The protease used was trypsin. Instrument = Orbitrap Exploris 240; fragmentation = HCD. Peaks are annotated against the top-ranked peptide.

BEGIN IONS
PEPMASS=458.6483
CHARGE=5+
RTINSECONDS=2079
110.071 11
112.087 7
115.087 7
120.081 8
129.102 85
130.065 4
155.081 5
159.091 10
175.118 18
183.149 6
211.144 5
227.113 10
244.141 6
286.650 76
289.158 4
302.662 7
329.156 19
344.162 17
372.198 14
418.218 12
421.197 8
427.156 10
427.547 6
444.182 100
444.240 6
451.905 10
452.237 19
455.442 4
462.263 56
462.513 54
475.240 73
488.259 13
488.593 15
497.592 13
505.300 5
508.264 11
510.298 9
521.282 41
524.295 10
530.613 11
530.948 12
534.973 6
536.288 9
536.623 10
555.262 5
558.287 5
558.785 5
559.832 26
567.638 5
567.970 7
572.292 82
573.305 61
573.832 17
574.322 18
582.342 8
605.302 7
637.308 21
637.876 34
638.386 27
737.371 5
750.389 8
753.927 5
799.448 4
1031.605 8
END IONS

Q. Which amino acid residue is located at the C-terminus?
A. Arginine [R].

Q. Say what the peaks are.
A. 175.118 y1 +R, 418.218 y3 +GW, 475.240 y4 +G, 572.292 y5 +P, 286.650 y5 2+, 799.448 y7 +VK, 505.300 y9 2+ +PL, 534.973 y14 3+, 329.156 b3 +RGD, 444.182 b4 +D, 344.162 b6 2+ +SR, 421.197 b8 2+ +PG, 427.547 b11 3+ +PWR, 497.592 b13 3+ +PL, 530.613 b14 3+ +V, 573.305 b15 3+ +K, 555.262 y5-NH3, 427.156 b4-NH3, 737.371 b13-NH3 2+, 155.081 internal PG, 183.149 internal PL-CO, 211.144 internal PL, 244.141 internal SR, 112.087 R-NH3 immonium, 159.091 W immonium, 530.948 b14 3+ isotope

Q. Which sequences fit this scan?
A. RGDDSRPGPWRPLVKPGGWR
Probability: 99%
Next best: -

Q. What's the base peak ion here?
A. Peak at m/z 444.182, assigned b4: the first 4 residues (RGDD), charge 1+.

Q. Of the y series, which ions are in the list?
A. y1, y3, y4, y5, y7, y9 and y14.

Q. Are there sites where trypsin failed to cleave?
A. 1, located after R1.